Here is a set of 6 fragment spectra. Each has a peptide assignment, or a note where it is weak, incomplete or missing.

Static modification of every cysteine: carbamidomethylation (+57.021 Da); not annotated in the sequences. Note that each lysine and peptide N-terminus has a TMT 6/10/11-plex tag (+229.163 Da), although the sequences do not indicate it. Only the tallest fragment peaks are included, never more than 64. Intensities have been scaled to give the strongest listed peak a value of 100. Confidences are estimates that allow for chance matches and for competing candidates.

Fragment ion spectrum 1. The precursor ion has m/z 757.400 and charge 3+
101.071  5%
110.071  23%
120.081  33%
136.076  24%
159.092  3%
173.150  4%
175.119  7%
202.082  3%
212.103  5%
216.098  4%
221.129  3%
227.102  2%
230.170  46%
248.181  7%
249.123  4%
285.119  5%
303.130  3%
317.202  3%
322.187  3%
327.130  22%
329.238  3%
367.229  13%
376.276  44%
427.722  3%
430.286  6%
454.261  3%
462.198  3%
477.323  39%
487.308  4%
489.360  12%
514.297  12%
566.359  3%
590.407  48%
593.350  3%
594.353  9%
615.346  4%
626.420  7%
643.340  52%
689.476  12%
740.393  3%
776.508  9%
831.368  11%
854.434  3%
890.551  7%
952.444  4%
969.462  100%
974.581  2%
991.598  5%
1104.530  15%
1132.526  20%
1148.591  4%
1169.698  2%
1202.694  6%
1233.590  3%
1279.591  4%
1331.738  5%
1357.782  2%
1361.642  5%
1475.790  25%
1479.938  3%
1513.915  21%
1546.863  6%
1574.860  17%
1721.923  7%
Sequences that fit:
1. HFEPNDYFTNSVLTK (99%)
Matched intensity: 74%
Residues whose order the peaks leave open: none
Identified fragments: 969.462 b6, 643.340 b3, 590.407 y3, 230.170 tag ion, 376.276 y1, 477.323 y2, 120.081 imm F, 136.076 imm Y, 110.071 imm H, 327.130 internal-PND, 1132.526 b7, 1104.530 a7, 367.229 b1, 689.476 y4, 514.297 b2, 776.508 y5, 890.551 y6, 212.103 internal-PN, 285.119 internal-TNS-H2O, 991.598 y7, 1279.591 b8, 952.444 b6-NH3, 249.123 internal-FT, 615.346 a3, 216.098 internal-TN, 221.129 internal-FT-CO, 740.393 b4, 202.082 internal-NS, 854.434 b5, 427.722 b5++, 303.130 internal-TNS, 227.102 internal-EP

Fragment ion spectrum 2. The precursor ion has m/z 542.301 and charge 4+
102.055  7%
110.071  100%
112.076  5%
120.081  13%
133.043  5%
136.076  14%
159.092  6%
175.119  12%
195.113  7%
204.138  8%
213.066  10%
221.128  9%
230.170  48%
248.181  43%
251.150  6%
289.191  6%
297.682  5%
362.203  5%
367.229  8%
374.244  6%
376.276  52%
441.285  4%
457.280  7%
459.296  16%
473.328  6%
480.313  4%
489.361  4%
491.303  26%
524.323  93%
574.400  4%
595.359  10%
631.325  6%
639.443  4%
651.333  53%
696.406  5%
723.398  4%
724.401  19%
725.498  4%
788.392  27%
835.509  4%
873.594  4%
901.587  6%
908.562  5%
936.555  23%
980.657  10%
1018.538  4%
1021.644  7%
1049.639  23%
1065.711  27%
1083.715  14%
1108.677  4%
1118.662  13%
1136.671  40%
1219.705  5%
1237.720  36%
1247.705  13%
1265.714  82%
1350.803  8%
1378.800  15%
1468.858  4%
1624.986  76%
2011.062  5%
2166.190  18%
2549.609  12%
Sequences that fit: unknown

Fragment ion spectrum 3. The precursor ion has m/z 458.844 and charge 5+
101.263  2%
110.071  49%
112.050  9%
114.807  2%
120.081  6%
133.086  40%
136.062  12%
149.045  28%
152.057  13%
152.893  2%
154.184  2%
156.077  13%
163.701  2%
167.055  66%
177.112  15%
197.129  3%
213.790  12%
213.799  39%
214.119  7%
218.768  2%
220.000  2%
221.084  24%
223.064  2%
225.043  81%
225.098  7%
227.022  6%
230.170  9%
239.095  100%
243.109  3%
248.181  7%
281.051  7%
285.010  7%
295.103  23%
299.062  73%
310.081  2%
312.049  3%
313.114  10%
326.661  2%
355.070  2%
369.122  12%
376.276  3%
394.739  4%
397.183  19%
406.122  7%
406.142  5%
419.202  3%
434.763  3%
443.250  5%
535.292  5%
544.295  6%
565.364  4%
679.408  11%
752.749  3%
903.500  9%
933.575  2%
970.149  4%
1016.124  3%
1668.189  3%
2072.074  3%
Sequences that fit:
1. VHVNHSPSISTPAHSIPGSH (90%)
Matched intensity: 17%
Residues whose order the peaks leave open: V1-V3, H5-S6, P7-S8, I9-I16, P17-G18
Identified fragments: 110.071 imm H, 397.183 y4, 156.077 y1, 679.408 b4, 230.170 tag ion, 903.500 b6, 225.098 y2-H2O, 544.295 b8++, 535.292 b8-H2O++, 443.250 b6-H2O++, 565.364 b3, 243.109 y2

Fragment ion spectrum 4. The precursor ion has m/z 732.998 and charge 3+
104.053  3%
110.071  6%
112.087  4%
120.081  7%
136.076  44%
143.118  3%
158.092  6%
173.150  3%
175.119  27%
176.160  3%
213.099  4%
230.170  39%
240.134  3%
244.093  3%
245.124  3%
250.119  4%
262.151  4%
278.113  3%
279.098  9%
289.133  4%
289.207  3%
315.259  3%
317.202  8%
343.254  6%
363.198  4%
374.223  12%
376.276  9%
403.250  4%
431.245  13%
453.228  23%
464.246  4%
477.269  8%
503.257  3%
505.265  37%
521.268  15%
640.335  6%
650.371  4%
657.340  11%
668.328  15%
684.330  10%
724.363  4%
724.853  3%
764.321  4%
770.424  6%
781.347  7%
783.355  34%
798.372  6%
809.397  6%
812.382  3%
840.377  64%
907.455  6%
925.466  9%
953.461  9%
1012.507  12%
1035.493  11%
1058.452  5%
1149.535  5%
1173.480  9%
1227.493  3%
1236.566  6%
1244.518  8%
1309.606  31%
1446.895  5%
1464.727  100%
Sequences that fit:
1. GSMYDGLADNYN[Ammonia-loss]YGTTSR (40%)
2. GSMYDGLADN[Ammonia-loss]YNYGTTSR (35%)
Identified fragments under the best match: 840.377 b6, 136.076 imm Y, 230.170 tag ion, 505.265 b3, 783.355 b5, 175.119 y1, 521.268 y5, 668.328 b4, 374.223 b2, 684.330 y6, 1173.480 y10, 925.466 a7, 279.098 internal-YD, 953.461 b7, 1244.518 y11, 477.269 a3, 781.347 y7, 158.092 y1-NH3, 640.335 a4, 1058.452 y9, 262.151 y2, 764.321 y7-NH3, 464.246 y4, 363.198 y3, 250.119 internal-NY-CO, 112.087 imm R-NH3, 503.257 y5-H2O, 245.124 y2-NH3, 278.113 internal-NY, 104.053 imm M, 812.382 a6, 1227.493 y11-NH3

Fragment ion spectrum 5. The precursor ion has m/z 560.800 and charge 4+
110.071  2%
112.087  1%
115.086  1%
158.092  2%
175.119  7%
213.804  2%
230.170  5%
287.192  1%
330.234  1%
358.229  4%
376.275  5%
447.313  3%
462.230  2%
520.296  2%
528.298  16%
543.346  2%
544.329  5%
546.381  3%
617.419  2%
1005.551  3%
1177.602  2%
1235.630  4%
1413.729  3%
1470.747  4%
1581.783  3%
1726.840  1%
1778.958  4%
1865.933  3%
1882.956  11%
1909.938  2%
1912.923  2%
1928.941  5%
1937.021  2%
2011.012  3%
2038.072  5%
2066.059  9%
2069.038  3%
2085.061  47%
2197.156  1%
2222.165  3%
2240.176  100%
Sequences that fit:
1. GAP[Oxidation]GPQGPRGDKGETGER (40%)
Identified fragments: 2240.176 p, 528.298 b4, 1882.956 y16, 2066.059 b17, 175.119 y1, 230.170 tag ion, 544.329 internal-KGE, 2038.072 a17, 358.229 b2, 1470.747 y12-NH3, 1235.630 b11, 1778.958 b14, 1005.551 y7, 1865.933 y16-NH3, 1413.729 y11-NH3, 1177.602 y9, 462.230 y4, 1937.021 b16, 158.092 y1-NH3, 330.234 a2, 287.192 b1, 112.087 imm R-NH3

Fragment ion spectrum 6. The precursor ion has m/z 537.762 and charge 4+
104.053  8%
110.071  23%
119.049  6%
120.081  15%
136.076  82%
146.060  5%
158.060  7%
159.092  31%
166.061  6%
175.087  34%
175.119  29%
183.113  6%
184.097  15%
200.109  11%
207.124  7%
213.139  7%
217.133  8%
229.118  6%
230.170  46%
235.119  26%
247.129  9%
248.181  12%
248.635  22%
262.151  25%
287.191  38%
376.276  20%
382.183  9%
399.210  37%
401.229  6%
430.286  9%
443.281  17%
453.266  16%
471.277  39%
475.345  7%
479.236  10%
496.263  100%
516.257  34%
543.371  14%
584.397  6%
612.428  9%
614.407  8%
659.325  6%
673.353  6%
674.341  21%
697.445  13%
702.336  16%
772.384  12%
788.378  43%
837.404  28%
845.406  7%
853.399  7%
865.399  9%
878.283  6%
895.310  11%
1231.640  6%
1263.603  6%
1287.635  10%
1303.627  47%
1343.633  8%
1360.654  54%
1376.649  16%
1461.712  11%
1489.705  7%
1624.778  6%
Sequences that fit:
1. GPSW[Oxidation]DPFRDWYPHSR (75%)
Identified fragments: 496.263 y4, 136.076 imm Y, 1360.654 y10, 1303.627 b9, 230.170 tag ion, 788.378 b5, 471.277 b3, 287.191 b1, 399.210 y3, 516.257 internal-DPFR, 159.092 imm W, 175.119 y1, 235.119 internal-PH, 262.151 y2, 110.071 imm H, 248.635 y4++, 443.281 a3, 453.266 b3-H2O, 702.336 internal-PFRDW, 120.081 imm F, 200.109 y3++, 1461.712 a10, 479.236 y4-NH3, 865.399 internal-PFRDWY, 382.183 y3-NH3, 1343.633 y10-NH3, 1489.705 b10, 207.124 internal-PH-CO, 845.406 y6, 401.229 internal-PFR, 659.325 y5, 673.353 b4, 1263.603 y9

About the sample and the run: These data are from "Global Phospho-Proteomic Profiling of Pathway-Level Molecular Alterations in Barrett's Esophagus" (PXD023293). Taxonomy: Homo sapiens. Proteolytic enzyme: trypsin. Analysis was carried out on Q Exactive HF-X. Charge deconvolution was applied to those fragments whose charge was readable.